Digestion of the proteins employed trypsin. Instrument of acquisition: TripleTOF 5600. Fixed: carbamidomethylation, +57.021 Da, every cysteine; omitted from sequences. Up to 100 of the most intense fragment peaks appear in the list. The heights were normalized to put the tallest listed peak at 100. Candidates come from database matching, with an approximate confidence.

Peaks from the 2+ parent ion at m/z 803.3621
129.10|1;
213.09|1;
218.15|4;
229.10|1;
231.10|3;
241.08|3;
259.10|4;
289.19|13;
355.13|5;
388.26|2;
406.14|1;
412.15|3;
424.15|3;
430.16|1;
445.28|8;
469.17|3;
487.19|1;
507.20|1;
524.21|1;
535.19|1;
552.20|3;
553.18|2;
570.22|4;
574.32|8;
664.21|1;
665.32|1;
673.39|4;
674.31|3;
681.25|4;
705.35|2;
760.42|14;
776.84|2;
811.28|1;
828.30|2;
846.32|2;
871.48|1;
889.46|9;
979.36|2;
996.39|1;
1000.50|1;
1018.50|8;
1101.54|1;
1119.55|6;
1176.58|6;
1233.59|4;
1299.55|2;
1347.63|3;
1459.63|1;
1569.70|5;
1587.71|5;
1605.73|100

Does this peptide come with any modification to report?
No, none.

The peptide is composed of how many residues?
It contains 16 residues.

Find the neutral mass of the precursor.
Subtract 1.00728 from the m/z and multiply the result by 2: 1604.710 Da.

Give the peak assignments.
mz,ion
218.15,y2 +AK
289.19,y3 +A
388.26,y4 +V
445.28,y5 +G
574.32,y6 +E
673.39,y7 +V
760.42,y8 +S
889.46,y9 +E
1018.50,y10 +E
1119.55,y11 +T
1176.58,y12 +G
1233.59,y13 +G
1347.63,y14 +N
674.31,y14(2+)
259.10,b2 +EE
430.16,b4 +NG
846.32,b8
1459.63,b15
1000.50,y10-18
1101.54,y11-18
665.32,y14-18(2+)
241.08,b2-18
355.13,b3-18
412.15,b4-18
469.17,b5-18
570.22,b6-18
828.30,b8-18
1299.55,b13-18
231.10,a2
1605.73,prec

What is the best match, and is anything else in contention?
EENGGTEESVEGVAAK
P(correct): 99%

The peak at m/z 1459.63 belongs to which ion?
The m/z 1459.63 peak is b15, meaning the first 15 residues (EENGGTEESVEGVAA), charge 1+.